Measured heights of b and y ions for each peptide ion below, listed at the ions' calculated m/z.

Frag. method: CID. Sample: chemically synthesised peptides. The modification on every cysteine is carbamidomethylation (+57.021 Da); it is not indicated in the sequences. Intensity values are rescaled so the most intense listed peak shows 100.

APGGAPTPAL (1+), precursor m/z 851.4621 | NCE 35
283.1401 10 b4
300.1918 68 y3
354.1772 20 b5
401.2395 4 y4
451.2299 6 b6
498.2922 100 y5
552.2776 83 b7
569.3293 13 y6
626.3508 5 y7
649.3304 5 b8
683.3723 20 y8
720.3675 60 b9
780.4250 26 y9

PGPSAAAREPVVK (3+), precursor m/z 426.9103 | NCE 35
147.1128 2 y1
155.0815 6 b2
173.1284 1 y3^2
246.1812 2 y2
252.1343 1 b3
286.1761 1 y5^2
339.1663 1 b4
345.2496 1 y3
354.6930 1 b8^2
364.2267 1 y6^2
410.2034 3 b5
419.2143 3 b9^2
435.2638 1 y8^2
442.3024 3 y4
467.7407 4 b10^2
470.7823 4 y9^2
481.2405 1 b6
514.2984 7 y10^2
517.2749 19 b11^2
562.8248 100 y11^2
566.8091 13 b12^2
571.3450 1 y5
591.3355 96 y12^2
708.3787 1 b8
727.4461 1 y6
837.4213 1 b9
934.4741 1 b10
940.5574 1 y9
1033.5425 1 b11

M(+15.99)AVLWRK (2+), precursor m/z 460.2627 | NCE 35
147.1128 17 y1
219.0798 31 b2
303.2139 23 y2
318.1482 55 b3
351.2265 21 y5^2
387.2100 49 b6^2
431.2323 49 b4
489.2932 37 y3
602.3773 100 y4
617.3116 17 b5
701.4457 47 y5
772.4828 16 y6
773.4127 20 b6

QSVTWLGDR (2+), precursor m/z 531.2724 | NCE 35
175.1190 7 y1
216.0979 8 b2
230.6293 1 y4^2
290.1459 5 y2
315.1663 6 b3
323.6690 1 y5^2
347.1674 91 y3
374.1928 12 y6^2
416.2140 5 b4
423.7271 3 y7^2
460.2514 100 y4
467.2431 2 y8^2
602.2933 3 b5
646.3307 54 y5
715.3774 6 b6
747.3784 38 y6
772.3988 1 b7
846.4468 22 y7
887.4258 4 b8
933.4789 3 y8

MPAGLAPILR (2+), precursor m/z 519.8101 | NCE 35
175.1190 1 y1
229.1005 4 b2
285.1921 1 y5^2
288.2030 1 y2
300.1376 15 b3
341.7342 1 y6^2
357.1591 4 b4
370.2449 1 y7^2
401.2871 1 y3
405.7634 2 y8^2
454.2898 100 y9^2
470.2432 15 b5
498.3398 40 y4
541.2803 11 b6
569.3770 46 y5
638.3331 1 b7
682.4610 12 y6
739.4825 36 y7
751.4171 1 b8
810.5196 35 y8
864.5012 2 b9
907.5724 15 y9

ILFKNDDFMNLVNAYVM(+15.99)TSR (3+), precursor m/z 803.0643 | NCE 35
227.1754 1 b2
262.1510 3 y2
305.1549 1 y5^2
363.1987 7 y3
366.2080 1 b6^2
374.2438 3 b3
386.6866 1 y6^2
422.2051 1 y7^2
479.2266 5 y8^2
497.2556 1 b8^2
502.3388 2 b4
510.2341 22 y4
528.7607 3 y9^2
562.7759 2 b9^2
585.3028 3 y10^2
609.3025 40 y5
616.3817 2 b5
619.7974 29 b10^2
642.3243 3 y11^2
676.3394 73 b11^2
707.8445 2 y12^2
725.8736 62 b12^2
731.4086 3 b6
772.3658 58 y6
782.8951 31 b13^2
818.4136 40 b14^2
838.8922 1 y14^2
843.4029 29 y7
846.4356 4 b7
899.9453 25 b15^2
953.4271 1 y16^2
957.4459 100 y8
993.5040 6 b8
1017.4746 1 y17^2
1022.9972 13 b17^2
1056.5143 30 y9
1091.0088 3 y18^2
1124.5444 8 b9
1147.5508 1 y19^2
1169.5983 2 y10
1238.5874 7 b10
1283.6412 1 y11
1351.6715 7 b11
1414.6818 1 y12
1450.7399 5 b12
1564.7828 1 b13
1635.8199 1 b14
1798.8833 1 b15